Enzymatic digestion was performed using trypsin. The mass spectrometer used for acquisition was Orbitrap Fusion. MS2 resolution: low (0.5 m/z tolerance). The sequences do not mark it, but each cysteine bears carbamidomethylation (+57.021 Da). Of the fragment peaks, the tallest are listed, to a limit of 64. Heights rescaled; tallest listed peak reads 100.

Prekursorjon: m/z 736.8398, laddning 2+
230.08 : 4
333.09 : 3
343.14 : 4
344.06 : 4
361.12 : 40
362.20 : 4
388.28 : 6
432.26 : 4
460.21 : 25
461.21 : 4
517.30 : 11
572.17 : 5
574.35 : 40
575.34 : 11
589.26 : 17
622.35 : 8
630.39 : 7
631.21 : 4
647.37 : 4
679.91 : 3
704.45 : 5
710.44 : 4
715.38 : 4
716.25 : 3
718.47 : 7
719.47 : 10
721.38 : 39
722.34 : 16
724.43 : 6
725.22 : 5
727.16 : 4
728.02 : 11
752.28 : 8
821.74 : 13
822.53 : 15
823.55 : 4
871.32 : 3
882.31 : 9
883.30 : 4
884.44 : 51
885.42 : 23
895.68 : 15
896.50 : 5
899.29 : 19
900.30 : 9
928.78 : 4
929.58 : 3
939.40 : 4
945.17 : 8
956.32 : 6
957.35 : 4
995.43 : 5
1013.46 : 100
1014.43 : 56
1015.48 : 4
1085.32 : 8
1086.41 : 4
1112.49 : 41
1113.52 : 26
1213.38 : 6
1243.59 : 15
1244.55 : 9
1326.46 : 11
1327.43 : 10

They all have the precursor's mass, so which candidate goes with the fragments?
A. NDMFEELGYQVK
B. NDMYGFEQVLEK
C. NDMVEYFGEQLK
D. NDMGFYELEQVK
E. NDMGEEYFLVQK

C, namely NDMVEYFGEQLK. In terms of matched b and y ions, the counts are 7 for A, 8 for B, 20 for C, 8 for D and 7 for E.

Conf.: 99%
Matched peaks: [(230.08, "b2"), (333.09, "a3"), (343.14, "b3-H2O"), (361.12, "b3"), (362.20, "b3+i"), (388.28, "y3"), (432.26, "a4"), (460.21, "b4"), (461.21, "b4+i"), (517.30, "y4"), (572.17, "b5-NH3"), (574.35, "y5"), (575.34, "y5+i"), (589.26, "b5"), (622.35, "y10^2"), (679.91, "y11^2"), (704.45, "y6-NH3"), (721.38, "y6"), (722.34, "y6+i"), (728.02, "p-H2O^2"), (752.28, "b6"), (871.32, "a7"), (882.31, "b7-NH3"), (883.30, "b7-NH3+i"), (884.44, "y7"), (885.42, "y7+i"), (899.29, "b7"), (900.30, "b7+i"), (939.40, "b8-NH3"), (956.32, "b8"), (957.35, "b8+i"), (995.43, "y8-H2O"), (1013.46, "y8"), (1014.43, "y8+i"), (1085.32, "b9"), (1086.41, "b9+i"), (1112.49, "y9"), (1113.52, "y9+i"), (1213.38, "b10"), (1243.59, "y10"), (1244.55, "y10+i"), (1326.46, "b11"), (1327.43, "b11+i")]